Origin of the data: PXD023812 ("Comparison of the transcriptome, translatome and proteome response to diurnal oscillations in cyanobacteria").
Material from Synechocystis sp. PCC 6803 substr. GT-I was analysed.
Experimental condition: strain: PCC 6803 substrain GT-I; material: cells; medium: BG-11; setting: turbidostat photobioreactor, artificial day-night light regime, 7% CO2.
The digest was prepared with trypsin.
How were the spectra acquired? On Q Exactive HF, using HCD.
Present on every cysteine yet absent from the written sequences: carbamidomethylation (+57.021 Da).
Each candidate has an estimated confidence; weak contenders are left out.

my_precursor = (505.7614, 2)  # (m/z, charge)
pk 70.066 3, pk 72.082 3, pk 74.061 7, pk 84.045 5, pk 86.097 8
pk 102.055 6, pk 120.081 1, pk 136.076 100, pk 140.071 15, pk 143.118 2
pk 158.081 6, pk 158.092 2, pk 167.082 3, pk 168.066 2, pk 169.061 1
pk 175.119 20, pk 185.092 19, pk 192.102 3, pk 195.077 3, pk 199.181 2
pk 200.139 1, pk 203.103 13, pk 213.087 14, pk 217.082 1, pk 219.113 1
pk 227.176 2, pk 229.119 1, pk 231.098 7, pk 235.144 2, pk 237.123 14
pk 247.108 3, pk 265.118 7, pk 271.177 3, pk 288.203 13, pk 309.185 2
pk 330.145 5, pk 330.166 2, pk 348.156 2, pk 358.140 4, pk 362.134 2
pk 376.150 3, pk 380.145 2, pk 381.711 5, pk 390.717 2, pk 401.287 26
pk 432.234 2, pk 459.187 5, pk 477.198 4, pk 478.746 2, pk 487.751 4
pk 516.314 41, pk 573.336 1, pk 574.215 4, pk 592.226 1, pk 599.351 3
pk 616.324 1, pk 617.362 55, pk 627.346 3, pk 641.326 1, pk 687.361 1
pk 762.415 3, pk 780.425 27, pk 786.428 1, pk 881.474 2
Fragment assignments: Imm-T (74.061); Imm-E-H2O (84.045); Imm-L/I (86.097); a(1) (102.055); Imm-Y (136.076); y(1)-NH3 (158.092); y(1) (175.119); internal LL-CO (199.181); a(2) (203.103); b(2)-H2O (213.087); internal TD (217.082); internal LL (227.176); internal DL (229.119); b(2) (231.098); internal TY-CO (237.123); internal TY-H2O (247.108); internal TY (265.118); y(2)-NH3 (271.177); y(2) (288.203); y(5)++ (309.185); internal TDL (330.166); internal YTD-H2O (362.134); b(3)-H2O (376.150); internal YTD (380.145); y(6)-H2O++ (381.711); y(6)++ (390.717); y(3) (401.287); y(7)-H2O++ (432.234); b(4)-H2O (477.198); y(4) (516.314); b(5)-H2O (592.226); y(5)-H2O (599.351); y(5) (617.362); y(6)-H2O (762.415); y(6) (780.425); y(7) (881.474)
ID: ETYTDLLR (99%)
Calculated mass: 1009.5080 Da
Mass error: +0.2 ppm
Backbone bonds with an ion: 7 of 7
Species: Synechocystis sp.